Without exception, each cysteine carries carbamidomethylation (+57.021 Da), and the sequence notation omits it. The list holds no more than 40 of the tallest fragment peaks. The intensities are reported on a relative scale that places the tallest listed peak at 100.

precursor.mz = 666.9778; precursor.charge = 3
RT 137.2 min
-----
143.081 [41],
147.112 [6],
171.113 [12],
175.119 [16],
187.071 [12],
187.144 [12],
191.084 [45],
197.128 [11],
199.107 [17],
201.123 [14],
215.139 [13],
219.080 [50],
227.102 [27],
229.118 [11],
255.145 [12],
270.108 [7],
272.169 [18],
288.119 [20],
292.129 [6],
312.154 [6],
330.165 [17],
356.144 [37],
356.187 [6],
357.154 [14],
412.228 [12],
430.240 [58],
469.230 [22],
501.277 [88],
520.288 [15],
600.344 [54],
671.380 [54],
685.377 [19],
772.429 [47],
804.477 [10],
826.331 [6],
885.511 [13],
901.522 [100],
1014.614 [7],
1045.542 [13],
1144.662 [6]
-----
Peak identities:
175.119	y1
272.169	y2
430.240	y4
501.277	y5
600.344	y6
671.380	y7
772.429	y8
885.511	y9
1045.542	y10
219.080	b2
826.331	b7
255.145	y2-NH3
356.187	y3-NH3
412.228	y4-H2O
191.084	a2
171.113	internal AV
187.144	internal LT-CO
197.128	internal LT-H2O
199.107	internal TP
201.123	internal ID-CO
215.139	internal LT
229.118	internal ID
292.129	internal YQ
Sequence: SMIDDTYQCLTAVAGTPR
Chance of being right: 0.99
Modifications: only the fixed ones | Calculated mass: 1997.9187 Da | Share of listed intensity explained: 62% | Backbone bonds with an ion: 11 of 17 | Protein: Neurochondrin (Ncdn, Q9Z0E0) | Measured neutral mass: 1997.912 Da | Residues the ladder does not order: S1-M2, I3-Y7, G15-T16

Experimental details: The sample originates from Mus musculus. The sample: material: whole brain lysate immunoprecipitate; treatment: anti-Gαo IP, GTPγS; dose: 100 µM nucleotide; extract: gel plug in-gel tryptic digest. The protease here was trypsin. Analysis was carried out on Q Exactive Plus.